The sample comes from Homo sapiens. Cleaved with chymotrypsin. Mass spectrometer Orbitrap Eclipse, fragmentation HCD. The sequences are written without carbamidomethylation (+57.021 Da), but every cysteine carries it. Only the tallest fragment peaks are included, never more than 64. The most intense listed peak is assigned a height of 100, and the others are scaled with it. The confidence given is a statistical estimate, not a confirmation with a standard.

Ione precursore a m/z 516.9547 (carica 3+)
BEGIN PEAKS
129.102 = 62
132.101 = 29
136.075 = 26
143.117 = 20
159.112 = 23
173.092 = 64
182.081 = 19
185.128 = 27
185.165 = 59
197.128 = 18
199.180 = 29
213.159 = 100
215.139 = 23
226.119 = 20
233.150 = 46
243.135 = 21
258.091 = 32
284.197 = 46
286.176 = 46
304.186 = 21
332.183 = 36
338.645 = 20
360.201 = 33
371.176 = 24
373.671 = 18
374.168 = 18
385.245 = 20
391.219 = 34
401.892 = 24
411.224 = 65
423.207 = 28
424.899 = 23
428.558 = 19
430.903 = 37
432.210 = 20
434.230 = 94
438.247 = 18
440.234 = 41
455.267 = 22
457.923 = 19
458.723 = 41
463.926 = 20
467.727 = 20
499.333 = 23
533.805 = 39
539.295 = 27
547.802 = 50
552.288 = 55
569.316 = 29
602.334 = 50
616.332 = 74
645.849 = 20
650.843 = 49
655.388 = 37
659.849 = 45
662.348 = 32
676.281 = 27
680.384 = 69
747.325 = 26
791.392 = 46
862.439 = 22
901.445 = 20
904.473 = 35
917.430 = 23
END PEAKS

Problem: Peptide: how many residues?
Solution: Residues: 14.

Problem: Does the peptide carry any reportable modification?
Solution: Yes. To be listed: cyclisation to pyroglutamate on the N-terminus.

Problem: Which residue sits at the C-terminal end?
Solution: The residue is leucine or isoleucine (L/I).

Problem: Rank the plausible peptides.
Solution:
* (pyro)-QRLGNKTEIAHSVL (99%)

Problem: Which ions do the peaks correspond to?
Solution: y2-H2O at 213.159, b11++ at 616.332, b6 at 680.384, b5 at 552.288, b10++ at 547.802, b12-H2O++ at 650.843, b12++ at 659.849, b6-NH3++ at 332.183, b7++ at 391.219, y1 at 132.101, b10-NH3++ at 539.295, y4 at 455.267, b4 at 438.247